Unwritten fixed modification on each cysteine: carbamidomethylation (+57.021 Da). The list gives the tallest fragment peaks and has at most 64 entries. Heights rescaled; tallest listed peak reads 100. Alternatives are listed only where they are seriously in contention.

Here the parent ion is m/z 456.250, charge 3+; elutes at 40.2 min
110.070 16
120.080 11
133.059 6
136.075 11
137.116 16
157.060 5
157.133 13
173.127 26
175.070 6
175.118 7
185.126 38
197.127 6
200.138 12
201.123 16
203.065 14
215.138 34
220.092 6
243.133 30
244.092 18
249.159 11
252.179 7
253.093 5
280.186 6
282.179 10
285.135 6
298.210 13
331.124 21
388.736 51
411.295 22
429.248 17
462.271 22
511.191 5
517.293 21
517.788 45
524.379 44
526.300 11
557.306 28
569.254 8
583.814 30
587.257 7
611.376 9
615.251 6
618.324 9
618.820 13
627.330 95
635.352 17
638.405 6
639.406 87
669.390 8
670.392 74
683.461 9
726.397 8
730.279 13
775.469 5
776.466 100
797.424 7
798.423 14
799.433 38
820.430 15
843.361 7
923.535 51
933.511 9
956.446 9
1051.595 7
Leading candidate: LSDQFHDILIR(+10) - firm
Modifications: a heavy SILAC label on R11
Theoretical neutral mass: 1365.7280 Da
Matched intensity: 63%
Cleavages seen: 10 of 10
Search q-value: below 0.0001
Taxon: Homo sapiens
Neutral mass: 1365.728 Da
Residues the ladder does not order: none
Ion assignments:
  110.070 imm. H
  120.080 imm. F
  173.127 a2
  175.070 int SD-CO
  185.126 y1
  201.123 b2
  203.065 int SD
  244.092 int DQ
  253.093 int HD
  285.135 int FH
  298.210 y2
  331.124 int SDQ
  388.736 y6²⁺
  411.295 y3
  462.271 y7²⁺
  517.293 y8-H2O²⁺
  517.788 y8-NH3²⁺
  524.379 y4
  526.300 y8²⁺
  583.814 y9²⁺
  618.324 y10-H2O²⁺
  618.820 y10-NH3²⁺
  627.330 y10²⁺
  639.406 y5
  776.466 y6
  843.361 b7
  923.535 y7
  956.446 b8
  1051.595 y8

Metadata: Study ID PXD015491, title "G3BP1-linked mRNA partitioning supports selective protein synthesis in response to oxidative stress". Origin (species): Homo sapiens. The study asks how the stress granule nucleator G3BP1 partitions mRNAs and proteins under arsenite-induced oxidative stress in prostate cancer PC-3 cells. For proteomics, APEX proximity labelling compared heavy SILAC cells expressing APEX-G3BP1 with light SILAC cells expressing empty APEX vector, with or without arsenite. Biotinylated proteins were pulled down with streptavidin and the light and heavy samples were mixed per run. Conditions of this sample: strain: PC-3; material: cells; extract: streptavidin pull-down of APEX-biotinylated proteins; silac mix: light empty-vector APEX control and heavy APEX-G3BP1. Enzyme: trypsin. The fragmentation method was HCD, and the measurements were made on Orbitrap Fusion Lumos.